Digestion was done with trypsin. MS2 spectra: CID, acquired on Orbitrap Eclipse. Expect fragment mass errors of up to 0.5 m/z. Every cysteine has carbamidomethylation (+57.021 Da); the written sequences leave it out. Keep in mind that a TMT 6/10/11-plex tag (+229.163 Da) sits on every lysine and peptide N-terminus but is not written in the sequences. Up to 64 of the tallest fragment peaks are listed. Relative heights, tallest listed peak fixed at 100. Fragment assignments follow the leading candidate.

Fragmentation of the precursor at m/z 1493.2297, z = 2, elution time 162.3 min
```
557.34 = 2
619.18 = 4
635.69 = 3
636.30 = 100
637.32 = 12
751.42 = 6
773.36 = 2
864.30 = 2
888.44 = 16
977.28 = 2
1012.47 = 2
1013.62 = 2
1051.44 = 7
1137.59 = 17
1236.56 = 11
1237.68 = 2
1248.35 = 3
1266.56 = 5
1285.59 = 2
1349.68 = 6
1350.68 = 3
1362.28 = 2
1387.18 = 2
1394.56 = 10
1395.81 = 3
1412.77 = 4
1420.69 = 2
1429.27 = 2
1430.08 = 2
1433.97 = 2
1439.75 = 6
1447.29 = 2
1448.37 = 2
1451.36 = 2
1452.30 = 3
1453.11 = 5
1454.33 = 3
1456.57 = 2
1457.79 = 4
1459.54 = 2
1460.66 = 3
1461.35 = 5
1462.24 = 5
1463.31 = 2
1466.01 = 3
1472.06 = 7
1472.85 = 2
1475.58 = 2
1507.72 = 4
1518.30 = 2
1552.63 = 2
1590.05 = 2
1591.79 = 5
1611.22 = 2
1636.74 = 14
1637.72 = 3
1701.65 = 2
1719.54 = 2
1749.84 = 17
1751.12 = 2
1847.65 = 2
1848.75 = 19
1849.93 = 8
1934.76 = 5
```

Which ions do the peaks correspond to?
636.30 → y5
751.42 → y6 +D
1137.59 → y9 +CLI
1236.56 → y10 +V
1349.68 → y11 +I
1591.79 → y13 +LE
557.34 → b3 +VVE
773.36 → b5 +SE
888.44 → b6 +D
1051.44 → b7 +Y
1266.56 → b9 +SQ
1394.56 → b10 +Q
1507.72 → b11 +L
1636.74 → b12 +E
1749.84 → b13 +I
1848.75 → b14 +V
619.18 → y5-NH3
1460.66 → y12-H2O
637.32 → y5 iso1
1237.68 → y10 iso1
1350.68 → y11 iso1
1637.72 → b12 iso1
1849.93 → b14 iso1

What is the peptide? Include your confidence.
VVESEDYSQQLEIVCLIDPGCFR (99%)

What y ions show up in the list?
y5, y6, y9, y10, y11 and y13.

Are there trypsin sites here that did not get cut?
No.